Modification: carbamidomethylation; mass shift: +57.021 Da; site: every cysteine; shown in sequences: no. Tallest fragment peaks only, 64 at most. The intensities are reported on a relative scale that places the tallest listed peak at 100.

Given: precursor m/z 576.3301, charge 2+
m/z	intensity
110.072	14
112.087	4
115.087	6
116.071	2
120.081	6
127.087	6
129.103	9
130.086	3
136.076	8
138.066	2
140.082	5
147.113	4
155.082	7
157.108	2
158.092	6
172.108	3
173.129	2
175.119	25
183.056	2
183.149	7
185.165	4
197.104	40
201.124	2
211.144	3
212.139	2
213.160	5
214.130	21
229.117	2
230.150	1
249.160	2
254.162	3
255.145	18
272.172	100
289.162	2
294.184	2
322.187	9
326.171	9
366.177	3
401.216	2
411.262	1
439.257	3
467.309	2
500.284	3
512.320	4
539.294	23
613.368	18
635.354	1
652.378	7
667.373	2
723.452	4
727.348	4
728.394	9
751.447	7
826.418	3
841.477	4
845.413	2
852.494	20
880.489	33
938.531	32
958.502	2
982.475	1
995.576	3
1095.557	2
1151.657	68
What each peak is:
y2 272.172
precursor 1151.657
b2-NH3 197.104
b8 880.489
y8 938.531
y1 175.119
b5 539.294
b2 214.130
a8 852.494
y2-NH3 255.145
y5 613.368
y6 728.394
int(PLD) 326.171
b7 751.447
b6 652.378
int(PL-CO) 183.149
y1-NH3 158.092
int(LV) 213.160
a7 723.452
y7 841.477
int(LV-CO) 185.165
imm(R-NH3) 112.087
int(PLDL) 439.257
y4 500.284
int(PL) 211.144
y2-H2O 254.162
int(LD-CO) 201.124
y3 401.216
int(LD) 229.117
y1-H2O 157.108
b6-NH3 635.354
Suggested sequence: GRPLDLVEPR
Estimated probability: 0.99
Calculated mass: 1150.6459 Da; Cleavages seen: 8 of 9; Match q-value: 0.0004; Neutral mass: 1150.646 Da; Termini: one end was not made by the enzyme

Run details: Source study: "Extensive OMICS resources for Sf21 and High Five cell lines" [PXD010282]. Organisms in this study: Spodoptera frugiperda and Trichoplusia ni. Proteolysis: trypsin. Note that fragments of known charge are reported as if singly charged.